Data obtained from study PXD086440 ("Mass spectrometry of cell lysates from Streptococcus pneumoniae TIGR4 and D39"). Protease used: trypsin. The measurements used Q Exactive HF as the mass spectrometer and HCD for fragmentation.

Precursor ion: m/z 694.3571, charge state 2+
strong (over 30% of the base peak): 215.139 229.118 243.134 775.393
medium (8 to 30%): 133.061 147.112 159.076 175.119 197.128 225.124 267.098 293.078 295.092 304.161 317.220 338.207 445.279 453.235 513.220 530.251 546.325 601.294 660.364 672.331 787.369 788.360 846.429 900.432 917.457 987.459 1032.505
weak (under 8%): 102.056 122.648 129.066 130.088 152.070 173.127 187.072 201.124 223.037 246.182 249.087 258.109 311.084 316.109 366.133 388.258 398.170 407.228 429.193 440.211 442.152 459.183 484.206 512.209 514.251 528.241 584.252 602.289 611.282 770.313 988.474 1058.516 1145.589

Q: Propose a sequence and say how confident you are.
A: EILDAAN[+0.9840]NTGAAVK
Estimated confidence: probable
Other candidates: EILDAANN[+0.9840]TGAAVK [unlikely]

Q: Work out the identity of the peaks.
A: 102.056 is a1 | 129.066 is internal GA | 130.088 is y1-NH3 | 147.112 is y1 | 159.076 is internal TG | 187.072 is internal DA | 201.124 is internal LD-CO | 215.139 is a2 | 225.124 is b2-H2O | 229.118 is internal LD | 243.134 is b2 | 246.182 is y2 | 258.109 is internal DAA | 317.220 is y3 | 338.207 is b3-H2O | 388.258 is y4 | 445.279 is y5 | 453.235 is b4-H2O | 546.325 is y6 | 660.364 is y7 | 775.393 is y8 | 846.429 is y9 | 900.432 is y10-NH3 | 917.457 is y10 | 1032.505 is y11 | 1145.589 is y12

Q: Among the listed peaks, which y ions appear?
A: y1, y2, y3, y4, y5, y6, y7, y8, y9, y10, y11 and y12.